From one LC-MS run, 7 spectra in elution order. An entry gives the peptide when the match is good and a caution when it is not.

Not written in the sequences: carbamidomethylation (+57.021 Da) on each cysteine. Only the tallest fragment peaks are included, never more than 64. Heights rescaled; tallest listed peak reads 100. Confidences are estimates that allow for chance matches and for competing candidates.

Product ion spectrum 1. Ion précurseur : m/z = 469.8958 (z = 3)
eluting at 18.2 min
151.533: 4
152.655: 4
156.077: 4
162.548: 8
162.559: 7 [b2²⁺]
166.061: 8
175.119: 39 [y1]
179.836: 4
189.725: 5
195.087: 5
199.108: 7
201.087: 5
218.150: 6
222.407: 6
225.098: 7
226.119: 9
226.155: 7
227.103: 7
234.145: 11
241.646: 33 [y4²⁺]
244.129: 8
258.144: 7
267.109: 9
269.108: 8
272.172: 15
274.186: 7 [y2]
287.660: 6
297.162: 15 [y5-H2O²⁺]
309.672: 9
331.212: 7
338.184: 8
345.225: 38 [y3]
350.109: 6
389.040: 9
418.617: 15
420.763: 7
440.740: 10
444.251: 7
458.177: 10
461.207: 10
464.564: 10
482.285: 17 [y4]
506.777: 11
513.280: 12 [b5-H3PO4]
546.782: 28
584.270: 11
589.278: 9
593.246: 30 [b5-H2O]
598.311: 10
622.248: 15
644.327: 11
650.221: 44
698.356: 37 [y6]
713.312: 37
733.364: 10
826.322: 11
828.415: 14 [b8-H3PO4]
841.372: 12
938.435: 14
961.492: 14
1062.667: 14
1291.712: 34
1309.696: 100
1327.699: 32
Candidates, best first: {"S(ph)RSISVSEHAVR": "45%", "SRSIS(ph)VSEHAVR": "30%", "SRS(ph)ISVSEHAVR": "20%"}
The site of the modification is ambiguous.

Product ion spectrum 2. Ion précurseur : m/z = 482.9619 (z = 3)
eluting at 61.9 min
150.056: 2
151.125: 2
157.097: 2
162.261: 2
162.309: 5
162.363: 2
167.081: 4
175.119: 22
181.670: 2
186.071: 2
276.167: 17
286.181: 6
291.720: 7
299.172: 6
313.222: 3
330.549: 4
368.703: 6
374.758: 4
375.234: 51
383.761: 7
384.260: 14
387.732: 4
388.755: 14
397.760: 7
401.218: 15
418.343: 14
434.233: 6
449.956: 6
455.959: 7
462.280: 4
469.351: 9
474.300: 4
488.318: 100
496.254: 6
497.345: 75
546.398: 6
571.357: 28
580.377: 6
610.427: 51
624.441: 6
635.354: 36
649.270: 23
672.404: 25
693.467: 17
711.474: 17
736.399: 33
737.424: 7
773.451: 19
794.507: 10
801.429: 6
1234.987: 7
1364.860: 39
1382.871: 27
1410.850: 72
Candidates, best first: no peptide assigned

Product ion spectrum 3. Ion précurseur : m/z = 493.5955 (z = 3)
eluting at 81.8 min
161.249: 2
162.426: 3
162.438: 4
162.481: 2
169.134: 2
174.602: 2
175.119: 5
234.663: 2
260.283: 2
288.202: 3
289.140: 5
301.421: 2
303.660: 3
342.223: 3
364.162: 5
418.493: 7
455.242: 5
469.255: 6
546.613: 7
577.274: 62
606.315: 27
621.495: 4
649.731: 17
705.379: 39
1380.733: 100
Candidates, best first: no reliable match

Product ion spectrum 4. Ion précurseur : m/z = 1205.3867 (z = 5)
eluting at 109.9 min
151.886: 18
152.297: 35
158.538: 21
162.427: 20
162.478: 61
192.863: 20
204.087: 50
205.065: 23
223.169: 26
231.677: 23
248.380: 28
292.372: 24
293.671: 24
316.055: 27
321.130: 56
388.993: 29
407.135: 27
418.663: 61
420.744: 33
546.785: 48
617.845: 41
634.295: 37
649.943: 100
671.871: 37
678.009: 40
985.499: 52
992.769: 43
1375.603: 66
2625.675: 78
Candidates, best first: none found

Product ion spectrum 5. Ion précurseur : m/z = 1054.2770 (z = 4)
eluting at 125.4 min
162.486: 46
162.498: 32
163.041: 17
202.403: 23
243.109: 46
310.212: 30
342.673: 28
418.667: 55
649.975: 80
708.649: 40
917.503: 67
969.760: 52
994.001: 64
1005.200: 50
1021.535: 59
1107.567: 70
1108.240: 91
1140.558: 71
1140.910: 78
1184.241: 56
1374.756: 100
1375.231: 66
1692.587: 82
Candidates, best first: not identified

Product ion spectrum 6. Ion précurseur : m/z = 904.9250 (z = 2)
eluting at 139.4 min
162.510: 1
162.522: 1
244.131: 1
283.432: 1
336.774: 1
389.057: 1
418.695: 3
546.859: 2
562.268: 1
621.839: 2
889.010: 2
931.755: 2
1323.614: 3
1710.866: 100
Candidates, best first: not identified

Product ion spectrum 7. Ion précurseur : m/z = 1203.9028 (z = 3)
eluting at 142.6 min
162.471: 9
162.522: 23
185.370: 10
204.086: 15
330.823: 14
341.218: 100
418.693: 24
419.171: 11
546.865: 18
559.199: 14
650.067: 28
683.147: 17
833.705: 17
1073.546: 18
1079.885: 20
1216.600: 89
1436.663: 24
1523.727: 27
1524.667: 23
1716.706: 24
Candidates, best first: no confident match

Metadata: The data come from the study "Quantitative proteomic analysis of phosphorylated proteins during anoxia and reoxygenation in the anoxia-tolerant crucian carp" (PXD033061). Sample organism: Carassius carassius. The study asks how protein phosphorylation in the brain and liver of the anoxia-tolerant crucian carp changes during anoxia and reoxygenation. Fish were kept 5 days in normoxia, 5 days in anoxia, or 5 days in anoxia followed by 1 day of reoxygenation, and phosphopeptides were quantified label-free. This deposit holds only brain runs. Conditions of this sample: material: brain; extract: phosphopeptides (TiO2 enrichment). The digest was prepared with trypsin. Spectrometer: Q Exactive.